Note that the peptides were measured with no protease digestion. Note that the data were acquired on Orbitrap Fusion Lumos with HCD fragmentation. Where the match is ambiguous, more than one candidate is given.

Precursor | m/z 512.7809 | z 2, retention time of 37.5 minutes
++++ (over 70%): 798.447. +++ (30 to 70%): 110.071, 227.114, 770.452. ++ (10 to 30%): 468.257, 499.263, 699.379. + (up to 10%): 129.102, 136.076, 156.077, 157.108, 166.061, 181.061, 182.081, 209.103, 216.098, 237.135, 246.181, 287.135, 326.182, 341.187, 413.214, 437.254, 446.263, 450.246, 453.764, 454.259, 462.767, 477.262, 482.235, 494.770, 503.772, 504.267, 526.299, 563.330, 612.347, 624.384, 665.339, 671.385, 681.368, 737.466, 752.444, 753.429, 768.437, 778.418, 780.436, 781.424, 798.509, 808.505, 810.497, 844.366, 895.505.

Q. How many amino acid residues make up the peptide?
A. Length: 9 residues.

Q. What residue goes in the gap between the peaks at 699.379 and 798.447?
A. Peak-to-peak difference 99.068; matches valine (V), residue mass 99.068.

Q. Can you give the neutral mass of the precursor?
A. M = (m/z − 1.00728) × 2 = 1023.547 Da.

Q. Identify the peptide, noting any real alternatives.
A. RQVDLSVHA 99%

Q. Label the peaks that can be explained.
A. y2 (227.11), y3 (326.18), y4 (413.21), y5 (526.30), b4 (499.26), b5 (612.35), b6 (699.38), b7 (798.45), b8^2 (468.26), y2-H2O (209.10), b4-NH3 (482.24), b6-H2O (681.37), b6-H2O^2 (341.19), b7-H2O (780.44), b7-NH3 (781.42), a6 (671.39), a7 (770.45), precursor-H2O^2 (503.77), precursor-NH3^2 (504.27), int(VH) (237.14), int(LSVH) (437.25), immonium H (110.07)
Probable second peptide in the scan: SQAIHQLKV [z=2] - b2 (216.10), y2 (246.18), b3 (287.14), y5 (624.38), b6 (665.34), y6 (737.47), b7 (778.42), y7 (808.51)